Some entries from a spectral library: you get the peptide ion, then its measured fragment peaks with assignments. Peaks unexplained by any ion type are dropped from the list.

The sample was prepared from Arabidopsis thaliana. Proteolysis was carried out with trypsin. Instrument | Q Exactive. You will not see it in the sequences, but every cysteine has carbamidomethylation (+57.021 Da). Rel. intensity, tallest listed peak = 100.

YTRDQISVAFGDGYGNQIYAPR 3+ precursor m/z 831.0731
506.277 (36) = y4
619.354 (49) = y5
730.390 (13) = y6-NH3
777.390 (15) = b6
846.405 (13) = b7-H2O
864.418 (16) = b7
918.479 (100) = y8
963.489 (34) = b8
1034.525 (67) = b9
1081.543 (24) = y9
1138.581 (21) = y10
1181.605 (46) = b10
1221.573 (30) = b11-NH3
1253.587 (22) = y11
1310.625 (36) = y12
1353.644 (25) = b12
Certainty: confident

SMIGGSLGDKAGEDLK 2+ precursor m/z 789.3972
515.230 (3) = b6-H2O
561.289 (5) = y5
566.794 (3) = y11^2+
595.305 (3) = y12^2+
623.813 (27) = y13^2+
632.327 (6) = y6
680.361 (31) = y14^2+
760.420 (7) = y7
780.394 (5) = prec-H2O^2+
875.443 (4) = y8
929.433 (11) = b10-NH3
932.470 (26) = y9
1045.552 (15) = y10
1189.604 (21) = y12
1229.616 (5) = y13-NH3
1246.629 (100) = y13
1318.606 (22) = b14
1359.713 (15) = y14
Certainty: confident

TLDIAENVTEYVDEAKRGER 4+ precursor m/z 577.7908
423.235 (11) = y7^2+
480.747 (9) = y8^2+
530.283 (12) = y9^2+
611.811 (39) = y10^2+
645.375 (7) = y5
667.324 (9) = y11-H2O^2+
676.333 (45) = y11^2+
717.848 (11) = y12-H2O^2+
726.854 (100) = y12^2+
739.357 (4) = b7-H2O
757.374 (5) = b7
767.879 (2) = y13-NH3^2+
776.393 (15) = y13^2+
824.899 (6) = y14-NH3^2+
833.413 (27) = y14^2+
845.446 (4) = y7
856.438 (2) = b8
888.929 (7) = y15-H2O^2+
897.936 (16) = y15^2+
924.443 (10) = y16-H2O^2+
933.452 (39) = y16^2+
943.463 (5) = y8-NH3
Certainty: confident